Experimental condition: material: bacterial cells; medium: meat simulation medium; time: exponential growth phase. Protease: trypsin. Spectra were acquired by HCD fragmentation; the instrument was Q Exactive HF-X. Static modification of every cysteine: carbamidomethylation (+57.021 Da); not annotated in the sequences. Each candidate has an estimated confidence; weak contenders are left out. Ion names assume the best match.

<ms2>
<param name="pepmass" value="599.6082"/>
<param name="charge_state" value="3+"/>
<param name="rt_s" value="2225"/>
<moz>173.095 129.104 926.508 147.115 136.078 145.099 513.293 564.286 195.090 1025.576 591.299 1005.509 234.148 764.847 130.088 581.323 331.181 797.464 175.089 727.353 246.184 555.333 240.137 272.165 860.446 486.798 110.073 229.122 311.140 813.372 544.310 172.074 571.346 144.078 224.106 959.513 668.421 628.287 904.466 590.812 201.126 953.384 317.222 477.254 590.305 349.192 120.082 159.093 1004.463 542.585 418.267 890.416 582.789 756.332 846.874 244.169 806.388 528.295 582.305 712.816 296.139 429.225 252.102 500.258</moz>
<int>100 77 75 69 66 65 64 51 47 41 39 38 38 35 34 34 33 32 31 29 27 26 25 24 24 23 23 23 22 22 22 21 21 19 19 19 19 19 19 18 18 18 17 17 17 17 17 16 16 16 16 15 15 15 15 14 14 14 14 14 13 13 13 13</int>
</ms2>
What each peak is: 110.073 = imm(H), 129.104 = y1-H2O, 130.088 = y1-NH3, 136.078 = imm(Y), 144.078 = a2, 147.115 = y1, 159.093 = imm(W), 172.074 = b2, 252.102 = b3-NH3, 331.181 = y2-H2O, 349.192 = y2, 477.254 = y4, 542.585 = y13 3+, 564.286 = y5, 628.287 = y10 2+, 712.816 = y11-NH3 2+, 727.353 = y6, 756.332 = y12-NH3 2+, 764.847 = y12 2+, 813.372 = y13 2+, 890.416 = y7, 1004.463 = y8
Likeliest peptide: NGPSWNHNYYSGAW[+15.9949]K
Certainty: good, 90%
Other possibilities: none close
Mods: oxidation on W14
Precursor error: +18.1 ppm
Matched intensity: 35%
Cleavages seen: 10 of 14
From protein: Peptidoglycan hydrolase (RAK27_15350, A0AAW9KA68)
Residues: 265-279
Observed mass: 1795.803 Da
Order not shown by the fragments: N1-G2, S4-W5, N6-H7, G12-A13